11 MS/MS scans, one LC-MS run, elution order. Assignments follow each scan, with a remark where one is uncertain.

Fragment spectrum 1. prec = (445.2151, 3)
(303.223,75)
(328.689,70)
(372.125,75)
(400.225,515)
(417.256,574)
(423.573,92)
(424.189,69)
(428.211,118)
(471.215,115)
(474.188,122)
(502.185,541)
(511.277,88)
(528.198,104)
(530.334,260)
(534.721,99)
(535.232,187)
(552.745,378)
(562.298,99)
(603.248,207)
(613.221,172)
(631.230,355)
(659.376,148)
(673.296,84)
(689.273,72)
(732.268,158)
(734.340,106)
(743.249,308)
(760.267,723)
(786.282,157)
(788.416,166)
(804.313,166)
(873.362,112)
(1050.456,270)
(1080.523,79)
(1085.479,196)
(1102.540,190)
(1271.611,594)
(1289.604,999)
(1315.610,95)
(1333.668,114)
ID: TKYEEEINKR, carrying an aluminium ion in place of three protons (+23.958 Da) at an undetermined site 90%
Observed mass: 1332.623 Da
Identified fragments: y3 = 417.256; y3-NH3 = 400.225; y8^2 = 552.745; y4 = 530.334; b6 = 804.313; y6 = 788.416; b6-H2O = 786.282; y5 = 659.376; y7^2 = 471.215; b4-H2O = 528.198

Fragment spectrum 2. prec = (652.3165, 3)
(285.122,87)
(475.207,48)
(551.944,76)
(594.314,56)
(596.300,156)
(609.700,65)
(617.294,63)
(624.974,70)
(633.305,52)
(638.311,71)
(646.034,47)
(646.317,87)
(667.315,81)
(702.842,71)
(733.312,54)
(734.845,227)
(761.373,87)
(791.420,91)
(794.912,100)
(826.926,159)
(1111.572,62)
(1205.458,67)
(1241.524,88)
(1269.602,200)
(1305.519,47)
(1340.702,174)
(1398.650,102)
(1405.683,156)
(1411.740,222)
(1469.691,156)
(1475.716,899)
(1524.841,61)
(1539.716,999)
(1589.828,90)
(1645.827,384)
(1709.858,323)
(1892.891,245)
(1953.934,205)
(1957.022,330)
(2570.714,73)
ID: SGTGIAAM[+15.9949]SVMRPEQIM[+31.9898]K 15%; SGTGIAAMSVM[+15.9949]RPEQIM[+31.9898]K 15%; another sequence or form 70%
Localization is not certain.
Observed mass: 1953.928 Da
Identified fragments for the first candidate: y13 = 1539.716; b16 = 1645.827; y15 = 1709.858; y12^2 = 734.845; y14^2 = 826.926; y13-H2O^2 = 761.373; b4-H2O = 285.122; precursor-H2O^3 = 646.317; b13^2 = 638.311; b14^2 = 702.842; y10-NH3^2 = 617.294

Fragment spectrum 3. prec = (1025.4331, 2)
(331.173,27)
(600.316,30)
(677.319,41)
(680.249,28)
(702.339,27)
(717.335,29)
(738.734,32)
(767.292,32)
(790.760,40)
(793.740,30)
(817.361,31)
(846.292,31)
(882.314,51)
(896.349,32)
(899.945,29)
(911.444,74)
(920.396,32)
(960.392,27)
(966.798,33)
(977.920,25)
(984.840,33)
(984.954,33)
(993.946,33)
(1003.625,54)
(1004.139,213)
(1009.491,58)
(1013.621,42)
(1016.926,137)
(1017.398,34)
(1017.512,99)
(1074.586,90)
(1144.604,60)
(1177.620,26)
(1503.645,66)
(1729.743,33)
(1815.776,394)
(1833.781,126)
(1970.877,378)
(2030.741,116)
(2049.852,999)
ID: SEW[+15.9949]QSM[+15.9949]TQESFQESSVK 30%; another sequence or form 70%
Observed mass: 2048.852 Da
Identified fragments: y15-H2O = 1815.776; precursor-NH3^2 = 1016.926; y15 = 1833.781; y8 = 911.444; y13 = 1503.645; b7 = 882.314

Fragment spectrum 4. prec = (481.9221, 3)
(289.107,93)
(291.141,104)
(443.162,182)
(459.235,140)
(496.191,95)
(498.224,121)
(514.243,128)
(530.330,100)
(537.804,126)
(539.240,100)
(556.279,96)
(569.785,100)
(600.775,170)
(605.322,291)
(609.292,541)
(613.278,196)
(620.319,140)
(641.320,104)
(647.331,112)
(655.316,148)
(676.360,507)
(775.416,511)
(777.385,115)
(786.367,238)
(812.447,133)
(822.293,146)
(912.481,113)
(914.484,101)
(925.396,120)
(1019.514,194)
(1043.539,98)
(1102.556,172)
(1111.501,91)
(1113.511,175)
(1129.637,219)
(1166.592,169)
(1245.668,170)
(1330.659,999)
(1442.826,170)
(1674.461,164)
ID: ILDW[+3.9949]HVANTDKK 90%
Calculated monoisotopic mass: 1442.7518 Da
Intensity explained: 45%
Backbone bonds with an ion: 7 of 11
Observed mass: 1442.744 Da
Residues the ladder does not order: N8-K12
Identified fragments: y11 = 1330.659; y10^2 = 609.292; y7 = 775.416; y6 = 676.360; y5 = 605.322; internal DW[+3.9949]H = 443.162; y9 = 1102.556; y10-NH3^2 = 600.775; y8 = 912.481

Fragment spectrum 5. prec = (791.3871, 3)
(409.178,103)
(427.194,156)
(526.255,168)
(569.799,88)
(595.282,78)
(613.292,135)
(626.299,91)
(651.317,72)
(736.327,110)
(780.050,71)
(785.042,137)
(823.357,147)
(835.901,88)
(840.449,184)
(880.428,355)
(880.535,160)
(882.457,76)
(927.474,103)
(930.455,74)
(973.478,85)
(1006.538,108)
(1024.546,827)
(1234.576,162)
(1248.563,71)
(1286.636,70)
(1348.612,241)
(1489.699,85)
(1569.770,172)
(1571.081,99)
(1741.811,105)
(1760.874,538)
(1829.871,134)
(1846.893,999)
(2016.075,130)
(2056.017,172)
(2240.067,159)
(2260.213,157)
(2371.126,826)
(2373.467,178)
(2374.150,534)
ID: GGPGSAVSPYP[+15.9949]TFNPSSDVAALHK 20%; GGPGSAVSP[+15.9949]YPTFNPSSDVAALHK 20%; another sequence or form 60%
Localization is not certain.
Observed mass: 2371.139 Da
Identified fragments for the first candidate: y17 = 1846.893; y10 = 1024.546; y16^2 = 880.428; b14 = 1348.612; y8 = 840.449; b7 = 526.255; b13 = 1234.576; y22-H2O = 2240.067; b6 = 427.194; b8 = 613.292; y17-NH3 = 1829.871; internal PYP[+15.9949]TFN = 736.327; y10-H2O = 1006.538; y9 = 927.474; b6-H2O = 409.178; y11^2 = 569.799; y18^2 = 973.478; b8-H2O = 595.282

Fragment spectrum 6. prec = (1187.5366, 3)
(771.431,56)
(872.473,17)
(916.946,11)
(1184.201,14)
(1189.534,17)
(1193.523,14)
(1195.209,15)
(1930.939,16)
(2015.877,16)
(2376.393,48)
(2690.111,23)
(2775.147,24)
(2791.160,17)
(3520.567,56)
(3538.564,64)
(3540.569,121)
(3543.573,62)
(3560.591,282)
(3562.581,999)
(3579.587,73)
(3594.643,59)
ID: [+27.9949]-NHEEEMKEFSNQVVGQVNVEM[+15.9949]DATPGIDLTR 15%; NHEEEMK[+27.9949]EFSNQVVGQVNVEM[+15.9949]DATPGIDLTR 15%; NHEEEMKEFS[+27.9949]NQVVGQVNVEM[+15.9949]DATPGIDLTR 5%; another sequence or form 65%
Localization is not certain.
Observed mass: 3559.588 Da
Identified fragments for the first candidate: y7 = 771.431; y8 = 872.473; y18 = 1930.939

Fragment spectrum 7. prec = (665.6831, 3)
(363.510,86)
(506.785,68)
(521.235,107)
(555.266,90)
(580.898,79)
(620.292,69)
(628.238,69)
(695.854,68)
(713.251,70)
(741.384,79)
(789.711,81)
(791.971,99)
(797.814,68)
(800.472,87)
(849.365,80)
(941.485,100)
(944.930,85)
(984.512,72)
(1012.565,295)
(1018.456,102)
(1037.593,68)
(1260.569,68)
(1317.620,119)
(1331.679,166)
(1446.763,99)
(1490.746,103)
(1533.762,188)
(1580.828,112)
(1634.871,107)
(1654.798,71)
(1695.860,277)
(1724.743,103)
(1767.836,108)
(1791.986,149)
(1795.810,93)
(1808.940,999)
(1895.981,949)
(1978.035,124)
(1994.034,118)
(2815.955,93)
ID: VSLDVNHFAPDELTVKT[-18.0106]K 10%; VSLDVNHFAPDELT[-18.0106]VKTK 10%; VSLDVNHFAPDE[-18.0106]LTVKTK 10%; another sequence or form 70%
Localization is not certain.
Observed mass: 1994.027 Da
Identified fragments for the first candidate: y16 = 1808.940; y17 = 1895.981; y9 = 1012.565; y15 = 1695.860; y14 = 1580.828; y7 = 800.472; y13^2 = 741.384; y9^2 = 506.785

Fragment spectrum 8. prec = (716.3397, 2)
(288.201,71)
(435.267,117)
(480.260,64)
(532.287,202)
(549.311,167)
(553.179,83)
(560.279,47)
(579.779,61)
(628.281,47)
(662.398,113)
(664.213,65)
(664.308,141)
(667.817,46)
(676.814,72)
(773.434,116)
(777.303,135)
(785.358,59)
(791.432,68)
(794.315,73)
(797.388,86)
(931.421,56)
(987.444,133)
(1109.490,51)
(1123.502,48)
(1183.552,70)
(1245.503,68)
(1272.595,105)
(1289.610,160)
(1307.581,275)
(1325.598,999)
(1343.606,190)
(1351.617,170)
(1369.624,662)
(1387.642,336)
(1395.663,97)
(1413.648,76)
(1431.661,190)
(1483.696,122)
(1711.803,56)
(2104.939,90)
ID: ADTLTDEINFLR and an aluminium ion in place of three protons (+23.958 Da), position not fixed by the fragments 40%; another sequence or form 60%
Observed mass: 1430.665 Da
Identified fragments: y4-NH3 = 532.287; y11-NH3 = 1343.606; precursor = 1431.661; y4 = 549.311; y3 = 435.267; y6-H2O = 773.434; y5 = 662.398; y2 = 288.201; y6 = 791.432

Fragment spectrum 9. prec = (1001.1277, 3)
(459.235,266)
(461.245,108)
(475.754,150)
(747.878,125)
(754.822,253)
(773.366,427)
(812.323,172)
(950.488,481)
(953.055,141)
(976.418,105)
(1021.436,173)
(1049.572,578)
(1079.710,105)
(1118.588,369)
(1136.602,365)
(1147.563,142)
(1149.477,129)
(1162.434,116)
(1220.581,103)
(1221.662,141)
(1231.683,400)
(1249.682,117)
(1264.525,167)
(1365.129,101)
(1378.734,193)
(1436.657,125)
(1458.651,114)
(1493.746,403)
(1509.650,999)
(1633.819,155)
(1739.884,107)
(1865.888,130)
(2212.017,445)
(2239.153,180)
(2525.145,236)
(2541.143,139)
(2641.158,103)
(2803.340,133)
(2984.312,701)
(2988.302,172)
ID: SFIKDYPVVSIEDPFDQDDW[+15.9949]GAWQK 30%; SFIKDYPVVSIEDPFDQDDWGAW[+15.9949]QK 10%; another sequence or form 60%
Localization is not certain.
Observed mass: 3000.361 Da
Identified fragments for the first candidate: b9 = 1049.572; b8 = 950.488; b13 = 1493.746; b11-H2O = 1231.683; b10-H2O = 1118.588; b10 = 1136.602; y12^2 = 754.822; b12 = 1378.734; y8 = 1021.436; y13^2 = 812.323; y10 = 1264.525; b8^2 = 475.754; b22 = 2541.143; y9 = 1149.477; b11 = 1249.682; y3 = 461.245

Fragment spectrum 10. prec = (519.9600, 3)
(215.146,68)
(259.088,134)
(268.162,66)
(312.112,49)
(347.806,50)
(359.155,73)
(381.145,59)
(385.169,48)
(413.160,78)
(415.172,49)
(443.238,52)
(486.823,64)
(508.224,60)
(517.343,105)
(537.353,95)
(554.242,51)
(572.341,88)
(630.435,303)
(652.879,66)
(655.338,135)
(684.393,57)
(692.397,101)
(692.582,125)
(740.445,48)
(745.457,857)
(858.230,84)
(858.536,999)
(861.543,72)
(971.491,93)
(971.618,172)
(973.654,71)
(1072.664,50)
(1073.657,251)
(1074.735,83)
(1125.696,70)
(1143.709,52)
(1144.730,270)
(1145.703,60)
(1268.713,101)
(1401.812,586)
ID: GVDE[+14.0157]ATIIDILTKR 45%; GVD[+14.0157]EATIIDILTKR 45%
Localization is not certain.
Observed mass: 1556.858 Da
Identified fragments for the first candidate: y7 = 858.536; y6 = 745.457; y12 = 1401.812; y5 = 630.435; y8 = 971.618; y4 = 517.343; b13^2 = 692.397; y10-H2O = 1125.696; y10 = 1143.709; y9 = 1072.664

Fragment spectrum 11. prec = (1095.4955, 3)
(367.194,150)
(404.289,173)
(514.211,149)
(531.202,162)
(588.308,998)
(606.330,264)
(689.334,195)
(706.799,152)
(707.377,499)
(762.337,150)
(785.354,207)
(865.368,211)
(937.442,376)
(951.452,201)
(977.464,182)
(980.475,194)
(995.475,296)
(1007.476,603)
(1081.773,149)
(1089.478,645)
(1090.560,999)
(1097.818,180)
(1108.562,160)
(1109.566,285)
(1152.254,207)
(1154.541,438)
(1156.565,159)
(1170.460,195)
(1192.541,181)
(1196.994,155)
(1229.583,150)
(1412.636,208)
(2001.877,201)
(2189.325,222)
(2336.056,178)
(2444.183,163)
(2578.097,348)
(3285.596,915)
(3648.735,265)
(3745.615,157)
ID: SGTIFDNFLITNDEAYAEEFGNETW[+15.9949]GVTK 35%; another sequence or form 65%
Observed mass: 3283.465 Da
Identified fragments: b10-H2O = 1090.560; y5-H2O = 588.308; precursor-H2O^3 = 1089.478; y9 = 1007.476; y6 = 707.377; y10 = 1154.541; b23 = 2578.097; b9 = 995.475; y5 = 606.330; b8-NH3 = 865.368; y12 = 1412.636; b18 = 2001.877; b9-H2O = 977.464; b10 = 1108.562

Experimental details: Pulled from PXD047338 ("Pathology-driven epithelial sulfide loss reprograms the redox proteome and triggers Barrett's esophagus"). Sample from Homo sapiens. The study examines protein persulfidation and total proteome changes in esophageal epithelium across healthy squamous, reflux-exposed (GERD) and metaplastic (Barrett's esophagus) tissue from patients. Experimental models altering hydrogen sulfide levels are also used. Sample details: material: esophageal biopsy. Proteins were cut into peptides with trypsin. Instrument used: timsTOF Pro 2.